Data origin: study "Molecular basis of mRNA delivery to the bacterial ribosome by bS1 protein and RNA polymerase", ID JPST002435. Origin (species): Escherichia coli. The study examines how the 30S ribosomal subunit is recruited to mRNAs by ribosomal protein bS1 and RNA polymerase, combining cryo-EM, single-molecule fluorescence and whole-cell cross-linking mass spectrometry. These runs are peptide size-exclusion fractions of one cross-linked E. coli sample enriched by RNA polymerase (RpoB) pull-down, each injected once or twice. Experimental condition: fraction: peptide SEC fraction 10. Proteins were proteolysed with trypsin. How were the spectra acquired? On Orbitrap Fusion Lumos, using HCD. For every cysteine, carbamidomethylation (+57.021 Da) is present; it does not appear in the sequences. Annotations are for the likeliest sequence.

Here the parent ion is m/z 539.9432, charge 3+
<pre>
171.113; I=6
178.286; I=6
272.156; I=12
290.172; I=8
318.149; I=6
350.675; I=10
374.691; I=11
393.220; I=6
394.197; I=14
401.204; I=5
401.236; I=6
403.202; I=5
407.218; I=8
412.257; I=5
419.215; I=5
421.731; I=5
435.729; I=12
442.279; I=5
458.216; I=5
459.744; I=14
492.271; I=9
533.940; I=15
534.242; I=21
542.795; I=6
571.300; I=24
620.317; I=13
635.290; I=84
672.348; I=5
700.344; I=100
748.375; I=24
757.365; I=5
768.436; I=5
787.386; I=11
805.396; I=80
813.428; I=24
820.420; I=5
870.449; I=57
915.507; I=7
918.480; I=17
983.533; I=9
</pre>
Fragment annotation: {"y2": 290.172, "y3": 419.215, "y4": 534.242, "y5": 635.290, "y5++": 318.149, "y6": 748.375, "y6++": 374.691, "y7": 805.396, "y7++": 403.202, "y8": 918.480, "y8++": 459.744, "b3": 458.216, "b4": 571.300, "b5": 700.344, "b5++": 350.675, "b6": 813.428, "b6++": 407.218, "b7": 870.449, "b7++": 435.729, "b8": 983.533, "b8++": 492.271, "b9++": 542.795, "y3-H2O": 401.204, "y7-H2O": 787.386, "y7-H2O++": 394.197, "a5": 672.348, "precursor-H2O+++": 533.940, "LG internal": 171.113}
Proposed peptides:
1. DRWLELGLTDEE[Methyl]K	fairly confident
Chemical formula: C71H112N18O25
Calculated monoisotopic mass: 1616.8046 Da
Protein: DNA-directed RNA polymerase subunit beta (rpoB, P0A8V4)
Position in protein: 995-1007
Observed mass: 1616.808 Da